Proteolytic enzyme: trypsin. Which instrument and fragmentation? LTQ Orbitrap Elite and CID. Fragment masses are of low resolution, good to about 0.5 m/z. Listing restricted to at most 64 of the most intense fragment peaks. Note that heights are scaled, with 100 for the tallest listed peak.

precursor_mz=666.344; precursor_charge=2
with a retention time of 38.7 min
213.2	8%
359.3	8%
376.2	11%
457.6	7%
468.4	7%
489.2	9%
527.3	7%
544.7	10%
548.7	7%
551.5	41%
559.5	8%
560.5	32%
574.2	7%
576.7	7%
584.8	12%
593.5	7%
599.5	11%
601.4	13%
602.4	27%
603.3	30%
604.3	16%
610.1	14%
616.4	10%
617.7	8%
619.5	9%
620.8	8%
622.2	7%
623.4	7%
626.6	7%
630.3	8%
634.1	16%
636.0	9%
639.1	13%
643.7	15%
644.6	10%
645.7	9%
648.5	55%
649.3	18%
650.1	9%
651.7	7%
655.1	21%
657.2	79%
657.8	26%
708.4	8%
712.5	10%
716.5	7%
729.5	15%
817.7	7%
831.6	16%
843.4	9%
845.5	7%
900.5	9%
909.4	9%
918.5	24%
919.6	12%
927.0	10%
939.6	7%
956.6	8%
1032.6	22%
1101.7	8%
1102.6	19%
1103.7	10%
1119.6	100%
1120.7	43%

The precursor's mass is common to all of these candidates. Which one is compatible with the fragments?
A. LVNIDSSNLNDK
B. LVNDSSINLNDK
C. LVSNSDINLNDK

C, peptide LVSNSDINLNDK.

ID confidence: very strong, 99%
Ions assigned:
b2	213.2
y3	376.2
y4	489.2
y10-18^2+	551.5
y10^2+	560.5
y5	603.3
y11^2+	610.1
b6	616.4
prec-18^2+	657.2
y6	716.5
b7	729.5
y7	831.6
b8	843.4
y8-18	900.5
y8	918.5
y8 isotope	919.6
b9-17	939.6
b9	956.6
y9	1032.6
y10-18	1101.7
y10	1119.6
y10 isotope	1120.7